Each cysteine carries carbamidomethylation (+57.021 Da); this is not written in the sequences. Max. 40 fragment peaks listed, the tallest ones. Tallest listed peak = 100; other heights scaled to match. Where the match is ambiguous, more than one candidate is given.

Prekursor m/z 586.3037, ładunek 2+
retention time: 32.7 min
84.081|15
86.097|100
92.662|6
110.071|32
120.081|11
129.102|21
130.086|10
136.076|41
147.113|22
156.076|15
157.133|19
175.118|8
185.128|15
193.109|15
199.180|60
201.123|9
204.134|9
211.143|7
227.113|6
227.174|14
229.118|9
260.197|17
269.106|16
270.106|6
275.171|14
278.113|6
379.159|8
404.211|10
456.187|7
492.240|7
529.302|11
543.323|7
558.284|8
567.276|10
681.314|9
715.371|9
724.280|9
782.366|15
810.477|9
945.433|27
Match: LIYTNYEAGK - 99%
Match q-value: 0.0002; Protein match: Glutathione S-transferase P (GSTP1, P09211); Taxon: Homo sapiens
Peak labels:
mz,ion
147.113,y1
204.134,y2
275.171,y3
404.211,y4
567.276,y5
681.314,y6
782.366,y7
945.433,y8
227.174,b2
129.102,y1-18
130.086,y1-17
199.180,a2
278.113,NY internal
379.159,YTN internal
84.081,imm. K-17
86.097,imm. L/I
136.076,imm. Y

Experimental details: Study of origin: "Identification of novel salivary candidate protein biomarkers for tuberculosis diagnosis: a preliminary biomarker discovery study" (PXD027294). The sample was obtained from Homo sapiens. Saliva from people presenting with symptoms suggestive of tuberculosis was profiled by label-free shotgun proteomics to find candidate diagnostic protein biomarkers. Eleven confirmed TB cases were age-matched with eleven patients with other respiratory diseases, and pooled TB and non-TB samples were also run. Sample conditions: material: saliva. The enzyme used for digestion was trypsin. The peptide ions were fragmented by HCD; the mass spectrometer was Q Exactive.